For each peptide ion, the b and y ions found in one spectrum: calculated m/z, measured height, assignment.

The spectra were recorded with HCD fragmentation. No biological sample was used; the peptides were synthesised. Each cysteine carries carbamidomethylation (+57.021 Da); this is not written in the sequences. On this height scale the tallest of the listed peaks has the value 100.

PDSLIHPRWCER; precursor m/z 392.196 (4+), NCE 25
175.119 4 y1+
213.087 3 b2+
300.119 6 b3+
301.813 2 y6+++
304.162 1 y2+
332.177 8 b6++
347.500 8 y7+++
403.690 3 y5++
413.203 14 b4+
422.889 3 y9+++
451.900 7 y10+++
452.216 100 y6++
464.192 1 y3+
464.556 1 b11+++
490.242 15 y11+++
520.746 35 y7++
526.287 5 b5+
577.288 29 y8++
633.830 14 y9++
650.271 2 y4+
677.346 2 y10++

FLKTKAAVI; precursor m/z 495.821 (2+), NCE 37
132.102 66 y1+
231.170 46 y2+
261.160 35 b2+
345.221 6 b6++
365.745 18 y7++
380.739 16 b7++
389.255 8 b3+
422.287 11 y8++
490.302 14 b4+
501.340 38 y5+
602.387 49 y6+
618.397 5 b5+
689.434 16 b6+
730.482 100 y7+
760.472 30 b7+
843.566 10 y8+
859.540 10 b8+

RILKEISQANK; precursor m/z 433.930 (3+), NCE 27
147.113 16 y1+
256.189 2 b4++
261.156 9 y2+
270.192 7 b2+
274.145 4 y5++
320.711 42 b5++
330.687 5 y6++
332.193 16 y3+
377.253 30 b6++
383.277 41 b3+
420.769 6 b7++
460.251 11 y4+
484.798 4 b8++
511.371 41 b4+
520.317 8 b9++
547.283 100 y5+
577.338 14 b10++
640.414 35 b5+
660.367 45 y6+
753.498 7 b6+
789.410 18 y7+

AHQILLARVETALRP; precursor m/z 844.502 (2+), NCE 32
116.071 9 y1+
209.103 59 b2+
337.162 69 b3+
450.246 25 b4+
557.341 30 y5+
563.330 21 b5+
563.341 21 y10++
652.378 11 b12++
676.414 15 b6+
676.425 15 y12++
740.454 15 y13++
786.970 100 b14++
1012.590 9 y9+
1131.663 25 b10+
1416.832 9 b13+

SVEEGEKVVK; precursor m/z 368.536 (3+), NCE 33
147.113 100 y1+
173.128 2 y3++
187.108 28 b2+
246.181 46 y2+
301.697 2 y5++
330.208 19 y6++
345.250 28 y3+
394.729 7 y7++
459.251 6 y8++
473.345 30 y4+
508.785 2 y9++
602.387 6 y5+
659.409 64 y6+
788.451 19 y7+
917.494 8 y8+

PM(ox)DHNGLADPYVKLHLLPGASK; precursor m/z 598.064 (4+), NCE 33
147.113 13 y1+
230.132 4 y5++
234.145 12 y2+
245.095 3 b2+
249.094 3 b4++
305.182 3 y3+
306.116 26 b5++
334.626 82 b6++
360.122 2 b3+
362.203 5 y4+
391.169 27 b7++
411.745 9 y8++
426.687 16 b8++
459.256 86 y5+
468.287 4 y9++
474.954 57 y13+++
484.201 48 b9++
497.181 12 b4+
513.296 8 y14+++
523.257 2 b14+++
532.335 9 y10++
572.340 22 y6+
581.869 18 y11++
611.224 5 b5+
614.259 4 b11++
663.401 18 y12++
668.246 15 b6+
685.424 17 y7+
711.927 100 y13++
764.732 4 y21+++
769.440 18 y14++
781.330 8 b7+
804.959 26 y15++
822.483 21 y8+
852.367 5 b8+
861.501 3 y16++
890.012 5 y17++
935.567 11 y9+
965.996 2 b17++
967.394 17 b9+
1063.662 11 y10+
1162.731 3 y11+
1227.510 2 b11+

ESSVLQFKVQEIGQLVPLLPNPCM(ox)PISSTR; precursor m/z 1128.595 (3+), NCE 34
175.119 8 y1+
217.082 4 b2+
276.167 7 y2+
304.114 10 b3+
363.199 6 y3+
403.182 15 b4+
450.231 13 y4+
516.266 14 b5+
532.747 33 y9++
589.768 5 y10++
638.295 34 y11++
644.325 12 b6+
660.367 34 y6+
694.837 14 y12++
723.385 5 b13++
787.415 14 b14++
791.393 11 b7+
799.905 8 y14++
807.403 6 y7+
843.957 13 b15++
849.439 2 y15++
893.491 2 b16++
919.488 4 b8+
1018.557 16 b9+
1064.486 29 y9+
1146.615 10 b10+
1178.529 5 y10+
1275.582 100 y11+
1370.730 2 y24++
1388.742 11 b12+
1445.763 6 b13+
1501.750 3 y13+
1573.822 4 b14+
1598.803 45 y14+
1686.906 2 b15+
1785.974 3 b16+

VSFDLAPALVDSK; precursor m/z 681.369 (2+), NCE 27
147.113 1 y1+
187.108 14 b2+
234.145 4 y2+
334.176 1 b3+
349.172 8 y3+
365.211 2 y7++
400.729 1 y8++
448.240 6 y4+
449.203 13 b4+
457.271 1 y9++
561.324 3 y5+
562.287 5 b5+
588.319 5 y11++
631.835 1 y12++
632.361 2 y6+
633.324 7 b6+
729.414 100 y7+
800.451 50 y8+
913.535 19 y9+
1013.567 1 b10+
1028.562 21 y10+
1128.594 1 b11+
1175.631 12 y11+
1262.663 6 y12+